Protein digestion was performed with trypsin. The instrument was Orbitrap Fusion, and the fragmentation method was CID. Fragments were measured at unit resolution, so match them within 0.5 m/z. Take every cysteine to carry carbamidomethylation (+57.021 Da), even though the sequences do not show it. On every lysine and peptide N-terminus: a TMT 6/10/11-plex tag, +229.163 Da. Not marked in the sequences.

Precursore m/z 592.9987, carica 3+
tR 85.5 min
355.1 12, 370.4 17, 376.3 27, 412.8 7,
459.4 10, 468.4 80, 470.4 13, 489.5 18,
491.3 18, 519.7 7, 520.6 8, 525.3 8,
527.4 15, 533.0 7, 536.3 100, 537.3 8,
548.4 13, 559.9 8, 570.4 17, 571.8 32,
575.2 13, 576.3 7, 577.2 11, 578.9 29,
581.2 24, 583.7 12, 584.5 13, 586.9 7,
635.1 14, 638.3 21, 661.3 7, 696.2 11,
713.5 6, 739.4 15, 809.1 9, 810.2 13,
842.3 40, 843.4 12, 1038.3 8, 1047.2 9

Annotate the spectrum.
376.3 y1 +K, 491.3 y2 +D, 638.3 y3 +M[Oxidation], 739.4 y4 +T, 370.4 y4^2, 468.4 y6^2 +PV, 533.0 y7^2 +E, 713.5 b5, 470.4 b7^2 +EP, 519.7 b8^2 +V, 570.4 b9^2 +T, 459.4 y6-H2O^2, 412.8 b6-H2O^2, 635.1 b10-H2O^2

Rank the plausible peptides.
SVPLSEPVTM[Oxidation]DK, confident